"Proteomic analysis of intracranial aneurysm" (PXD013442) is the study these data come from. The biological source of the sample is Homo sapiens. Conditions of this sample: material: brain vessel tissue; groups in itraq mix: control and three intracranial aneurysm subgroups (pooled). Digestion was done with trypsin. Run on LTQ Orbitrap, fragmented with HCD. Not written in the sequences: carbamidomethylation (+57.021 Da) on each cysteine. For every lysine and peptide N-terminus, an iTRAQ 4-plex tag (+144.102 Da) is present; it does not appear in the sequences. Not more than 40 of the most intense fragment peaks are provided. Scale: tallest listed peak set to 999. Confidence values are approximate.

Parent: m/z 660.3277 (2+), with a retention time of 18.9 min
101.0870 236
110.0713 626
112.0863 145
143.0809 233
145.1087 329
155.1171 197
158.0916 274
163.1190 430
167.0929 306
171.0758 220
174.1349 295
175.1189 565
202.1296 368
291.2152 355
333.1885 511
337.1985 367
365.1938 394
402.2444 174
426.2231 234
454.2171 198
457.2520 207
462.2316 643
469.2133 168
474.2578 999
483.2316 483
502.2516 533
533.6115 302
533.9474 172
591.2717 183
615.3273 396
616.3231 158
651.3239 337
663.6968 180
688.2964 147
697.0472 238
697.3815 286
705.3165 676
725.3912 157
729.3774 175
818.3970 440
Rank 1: GYHLNEEGTR [almost certain]
PTMs: only the fixed ones | Precursor error: +1.6 ppm | Intensity explained: 63% | Backbone bonds with an ion: 8 of 9 | Source protein: Fibulin-1 (FBLN1, P23142) | Residues: 344-353
Matched peaks: {"175.1189": "y1", "333.1885": "y3", "462.2316": "y4", "591.2717": "y5", "705.3165": "y6", "818.3970": "y7", "202.1296": "b1", "365.1938": "b2", "502.2516": "b3", "615.3273": "b4", "729.3774": "b5", "158.0916": "y1-NH3", "688.2964": "y6-NH3", "174.1349": "a1", "337.1985": "a2", "474.2578": "a3", "651.3239": "parent-H2O 2+", "110.0713": "Imm-H", "112.0863": "Imm-R-NH3", "145.1087": "intact tag"}